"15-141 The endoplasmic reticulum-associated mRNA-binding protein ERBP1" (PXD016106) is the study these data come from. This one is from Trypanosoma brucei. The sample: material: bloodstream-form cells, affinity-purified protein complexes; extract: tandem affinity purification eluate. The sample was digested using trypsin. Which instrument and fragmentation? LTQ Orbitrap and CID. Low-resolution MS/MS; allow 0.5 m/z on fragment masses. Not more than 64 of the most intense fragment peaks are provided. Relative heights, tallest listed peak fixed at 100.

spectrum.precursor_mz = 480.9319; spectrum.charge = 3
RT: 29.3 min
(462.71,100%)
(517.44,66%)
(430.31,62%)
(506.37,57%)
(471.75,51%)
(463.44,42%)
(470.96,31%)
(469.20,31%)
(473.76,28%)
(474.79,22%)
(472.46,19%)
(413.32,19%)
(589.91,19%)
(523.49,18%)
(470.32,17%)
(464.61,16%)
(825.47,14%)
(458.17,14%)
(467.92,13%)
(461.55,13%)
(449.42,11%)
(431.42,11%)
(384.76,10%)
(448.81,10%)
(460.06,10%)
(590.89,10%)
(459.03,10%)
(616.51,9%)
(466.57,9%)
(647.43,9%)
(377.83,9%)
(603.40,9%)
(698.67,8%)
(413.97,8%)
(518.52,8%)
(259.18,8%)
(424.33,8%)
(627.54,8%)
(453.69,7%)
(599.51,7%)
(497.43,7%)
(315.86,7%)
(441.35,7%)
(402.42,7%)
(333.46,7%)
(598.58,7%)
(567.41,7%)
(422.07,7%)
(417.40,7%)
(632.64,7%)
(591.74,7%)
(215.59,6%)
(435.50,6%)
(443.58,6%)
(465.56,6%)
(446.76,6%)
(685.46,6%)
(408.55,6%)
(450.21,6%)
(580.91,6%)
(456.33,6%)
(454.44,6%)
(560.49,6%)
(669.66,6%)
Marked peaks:
430.31: y4
517.44: y5 +S
616.51: y6 +V
471.75: y10^2+
402.42: b4
377.83: b8^2+
825.47: b9 +A
462.71: b10^2+ +V
506.37: b11^2+ +S
413.32: b9^2+ or y4-17
431.42: y4 isotope
518.52: y5 isotope
Match: SSVKPSPAAVSPASR - almost certain
Protein match: Uncharacterized protein (Tb03.3K10.370, Q57V56); Observed mass: 1439.774 Da; Stretches of unproven order: S1-K4, S6-A8, P12-R15